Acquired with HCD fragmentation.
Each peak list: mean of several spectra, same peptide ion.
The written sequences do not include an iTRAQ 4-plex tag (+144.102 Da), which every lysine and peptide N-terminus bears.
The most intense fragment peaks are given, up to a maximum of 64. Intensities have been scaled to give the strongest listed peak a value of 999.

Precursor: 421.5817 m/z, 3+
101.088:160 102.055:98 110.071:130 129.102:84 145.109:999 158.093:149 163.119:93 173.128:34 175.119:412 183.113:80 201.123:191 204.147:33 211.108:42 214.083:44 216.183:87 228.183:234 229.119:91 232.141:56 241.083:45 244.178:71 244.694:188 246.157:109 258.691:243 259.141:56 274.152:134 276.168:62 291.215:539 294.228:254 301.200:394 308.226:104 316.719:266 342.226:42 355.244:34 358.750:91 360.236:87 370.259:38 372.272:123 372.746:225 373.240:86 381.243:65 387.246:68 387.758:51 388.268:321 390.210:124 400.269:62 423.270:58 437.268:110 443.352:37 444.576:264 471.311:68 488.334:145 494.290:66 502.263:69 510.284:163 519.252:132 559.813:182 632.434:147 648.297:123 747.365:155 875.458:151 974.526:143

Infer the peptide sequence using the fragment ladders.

The neutral mass calculated from the precursor m/z 421.5817 and charge 3+ is 1261.723 Da.

y ladder (C-terminus first), start = water + proton (19.018):
y1 175.119: +156.101 = R
y2 276.168: +101.049 = T
y3 390.210: +114.042 = N
y4 519.252: +129.042 = E
y5 648.297: +129.045 = E
y6 747.365: +99.068 = V
Last y ion to MH+: 515.37 = a gap consistent with K(+144.10) + V, after taking off the terminal +144.10

Result: <515.37>VEENTR, incomplete where a mass is shown.

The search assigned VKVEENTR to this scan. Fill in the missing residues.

[iTRAQ4plex]-VK[iTRAQ4plex] accounts for the 515.37 gap (calc. 515.368).
Total: 1261.723 Da calculated, 1261.723 Da from the precursor.

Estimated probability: 0.99
Assigned peaks: immonium E = 102.055, cleaved tag = 145.109, y1-17 = 158.093, y1 = 175.119, a1 = 216.183, b1 = 244.178, b2^2 = 258.691, y2-17 = 259.141, y2 = 276.168, b3^2 = 308.226, b4^2 = 372.746, y3 = 390.210, b5^2 = 437.268, b6^2 = 494.290, y7^2 = 510.284, y4 = 519.252, y5 = 648.297, y6 = 747.365